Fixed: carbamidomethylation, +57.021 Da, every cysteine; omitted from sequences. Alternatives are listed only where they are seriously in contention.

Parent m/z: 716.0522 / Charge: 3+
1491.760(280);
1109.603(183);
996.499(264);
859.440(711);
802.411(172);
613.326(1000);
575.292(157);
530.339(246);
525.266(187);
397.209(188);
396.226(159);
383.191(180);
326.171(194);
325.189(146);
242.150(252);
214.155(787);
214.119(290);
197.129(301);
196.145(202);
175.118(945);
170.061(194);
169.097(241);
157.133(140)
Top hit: QLTAAGIPAVDLHGNLSQNAR
Certainty: 90%
Other possibilities: none in contention
Formula: C91H152N30O30 | Share of listed intensity explained: 66% | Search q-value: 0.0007 | Precursor neutral mass: 2145.135 Da | Stretches of unproven order: Q1-L2, T3-I7, P8-L12, N15-L16, S17-A20
Peak annotations: 169.10: internal PA, 175.12: y1, 214.16: a2, 242.15: b2, 325.19: b3-18, 326.17: b3-17, 383.19: internal PAVD, 396.23: b4-18, 397.21: b4-17, 525.27: b6-17, 575.29: y5, 802.41: y7, 859.44: y8, 996.50: y9, 1491.76: y14

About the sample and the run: Material from Microbacterium sp. was analysed. Digestion was done with trypsin. Spectrometer: Q Exactive HF.